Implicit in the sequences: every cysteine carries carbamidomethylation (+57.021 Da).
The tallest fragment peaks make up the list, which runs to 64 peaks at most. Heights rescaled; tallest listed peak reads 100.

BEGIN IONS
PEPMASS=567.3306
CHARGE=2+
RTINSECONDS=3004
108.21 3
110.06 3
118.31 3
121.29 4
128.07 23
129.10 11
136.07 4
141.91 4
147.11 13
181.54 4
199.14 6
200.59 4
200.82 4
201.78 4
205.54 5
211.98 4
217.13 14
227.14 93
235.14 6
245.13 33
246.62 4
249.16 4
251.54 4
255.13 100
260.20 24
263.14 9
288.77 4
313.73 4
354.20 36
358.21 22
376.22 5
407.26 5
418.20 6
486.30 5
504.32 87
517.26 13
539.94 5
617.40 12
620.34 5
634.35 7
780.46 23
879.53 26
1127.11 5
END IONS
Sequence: (+26)-VEVYLPFLK, probability 0.90
Mass error: -5.8 ppm | Matched intensity: 82% | Bonds covered: 7 of 8 | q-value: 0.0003 | Protein: GHMP kinase (Fjoh_1389, A5FK40) | Residues: 103-111 | Taxon: Flavobacterium johnsoniae | Measured neutral mass: 1132.647 Da
Ion assignments: b_2 255.13; a_2 227.14; y_4 504.32; b_3 354.20; internal PF 245.13; y_7 879.53; y_2 260.20; y_6 780.46; internal LPF 358.21; internal PF-CO 217.13; y_1 147.11; b_4 517.26; y_5 617.40; y_1-H2O 129.10; internal VY 263.14; internal VY-CO 235.14; internal VYL 376.22; y_3 407.26; y_4-H2O 486.30; immonium Y 136.07

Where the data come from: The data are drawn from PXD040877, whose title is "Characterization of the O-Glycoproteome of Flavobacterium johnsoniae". The sample was taken from Flavobacterium johnsoniae UW101. Sample details: strain: UW101; material: soluble fraction; extract: SDS-PAGE gel bands, trypsin digest. The protease used was trypsin. Acquisition instrument: Orbitrap Fusion Lumos.